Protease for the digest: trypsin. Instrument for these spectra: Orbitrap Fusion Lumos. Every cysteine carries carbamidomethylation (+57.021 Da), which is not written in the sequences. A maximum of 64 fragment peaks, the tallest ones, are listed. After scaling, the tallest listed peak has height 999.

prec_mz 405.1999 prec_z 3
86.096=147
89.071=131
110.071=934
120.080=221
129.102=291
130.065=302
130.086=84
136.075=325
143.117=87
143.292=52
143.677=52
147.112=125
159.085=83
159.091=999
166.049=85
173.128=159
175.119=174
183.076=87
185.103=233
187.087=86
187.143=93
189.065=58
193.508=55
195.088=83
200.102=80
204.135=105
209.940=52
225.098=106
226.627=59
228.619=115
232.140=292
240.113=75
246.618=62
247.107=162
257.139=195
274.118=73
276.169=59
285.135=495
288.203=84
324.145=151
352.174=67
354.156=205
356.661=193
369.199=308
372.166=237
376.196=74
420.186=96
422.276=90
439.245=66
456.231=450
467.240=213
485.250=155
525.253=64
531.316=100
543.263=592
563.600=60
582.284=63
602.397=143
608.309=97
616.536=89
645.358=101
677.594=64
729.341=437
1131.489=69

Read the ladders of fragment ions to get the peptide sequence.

The precursor sits at m/z 405.1999 with charge 3+, so the neutral mass is 1212.578 Da.

y series, read from the C-terminus, starting from water plus a proton (19.018):
y1 175.119: +156.101 = R
y2 232.140: +57.021 = G
y3 369.199: +137.059 = H
y4 456.231: +87.032 = S
y5 543.263: +87.032 = S
y6 729.341: +186.078 = W
Going from the last y ion to the whole peptide (MH+): 484.24 = residues left unassigned

The b series goes from the N-terminus, and its starting value is a proton (1.007):
b2 285.135: +284.128 = a gap (could be F + H, in either order)
b3 372.166: +87.031 = S
b4 485.250: +113.084 = L/I

The steps fix <284.128>SLWSSHGR, where a mass stands for residues that they leave open. Any L could be I.

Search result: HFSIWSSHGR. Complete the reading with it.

The gap of 284.128 is HF, calculated 284.127.
Whole peptide: calculated 1212.579 Da, measured 1212.578.

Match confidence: 99%
Assigned peaks: imm. L/I 86.096 | imm. H 110.071 | imm. F 120.080 | imm. W 159.091 | y1 175.119 | y3^2 185.103 | internal HG 195.088 | internal SH 225.098 | y4^2 228.619 | y2 232.140 | a2 257.139 | internal WS 274.118 | b2 285.135 | y3-NH3 352.174 | b3-H2O 354.156 | y6-NH3^2 356.661 | y3 369.199 | b3 372.166 | y4 456.231 | b4-H2O 467.240 | b4 485.250 | y5-H2O 525.253 | y5 543.263 | y6 729.341